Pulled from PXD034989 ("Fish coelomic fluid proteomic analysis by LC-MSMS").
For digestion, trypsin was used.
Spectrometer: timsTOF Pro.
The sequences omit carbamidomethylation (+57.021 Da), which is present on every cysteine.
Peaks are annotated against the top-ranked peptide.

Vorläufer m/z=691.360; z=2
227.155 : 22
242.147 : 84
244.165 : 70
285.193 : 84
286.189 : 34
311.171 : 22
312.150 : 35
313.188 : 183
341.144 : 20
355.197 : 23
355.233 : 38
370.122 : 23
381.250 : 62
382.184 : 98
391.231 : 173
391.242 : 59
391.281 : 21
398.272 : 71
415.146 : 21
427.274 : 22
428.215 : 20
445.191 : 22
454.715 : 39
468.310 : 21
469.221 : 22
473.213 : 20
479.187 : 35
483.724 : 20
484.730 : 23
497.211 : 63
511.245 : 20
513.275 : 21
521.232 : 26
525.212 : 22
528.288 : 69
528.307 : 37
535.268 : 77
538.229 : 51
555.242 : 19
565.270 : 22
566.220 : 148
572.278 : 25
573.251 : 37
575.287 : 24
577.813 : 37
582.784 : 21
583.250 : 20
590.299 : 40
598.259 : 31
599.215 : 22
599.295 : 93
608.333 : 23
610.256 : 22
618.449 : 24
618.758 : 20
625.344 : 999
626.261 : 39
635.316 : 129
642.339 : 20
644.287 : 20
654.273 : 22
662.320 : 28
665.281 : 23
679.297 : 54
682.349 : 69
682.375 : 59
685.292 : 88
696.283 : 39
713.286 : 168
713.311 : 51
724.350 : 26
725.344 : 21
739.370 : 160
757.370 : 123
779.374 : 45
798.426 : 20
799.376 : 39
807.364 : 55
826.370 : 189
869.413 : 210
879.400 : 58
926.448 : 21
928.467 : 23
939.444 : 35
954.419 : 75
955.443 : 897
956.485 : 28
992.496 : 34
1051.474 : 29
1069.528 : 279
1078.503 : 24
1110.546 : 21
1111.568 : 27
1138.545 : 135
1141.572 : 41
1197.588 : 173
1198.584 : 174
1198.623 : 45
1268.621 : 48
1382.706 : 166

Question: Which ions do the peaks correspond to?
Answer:
- 244.17: y2 +PK
- 391.23: y3 +F
- 528.29: y4 +H
- 625.34: y5 +P
- 869.41: y7 +ED
- 1069.53: y9 +LS
- 535.27: y9 2+
- 1197.59: y11 +GA
- 599.30: y11 2+
- 1268.62: y12 +A
- 242.15: b3 +LAG
- 313.19: b4 +A
- 642.34: b7 +LSE
- 757.37: b8 +D
- 1138.55: b11 +PHF
- 285.19: a4
- 682.35: prec-H2O 2+
- 382.18: int PHF
- 445.19: int LSED
- 479.19: int EDPH
- 497.21: int DPHF
- 1198.58: y11 M+1

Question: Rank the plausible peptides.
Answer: LAGALSEDPHFPK [near certain]

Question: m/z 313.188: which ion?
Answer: m/z 313.188 is b4: the first 4 residues (LAGA), charge 1+.

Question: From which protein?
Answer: Sulfhydryl oxidase (qsox1, A0A8C7SPH1, Oncorhynchus mykiss), residues 494 to 506; it is shared, with other genes numbering 7.

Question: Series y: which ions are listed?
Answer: y2, y3, y4, y5, y7, y9, y11 and y12.

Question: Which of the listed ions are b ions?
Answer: b3, b4, b7, b8 and b11.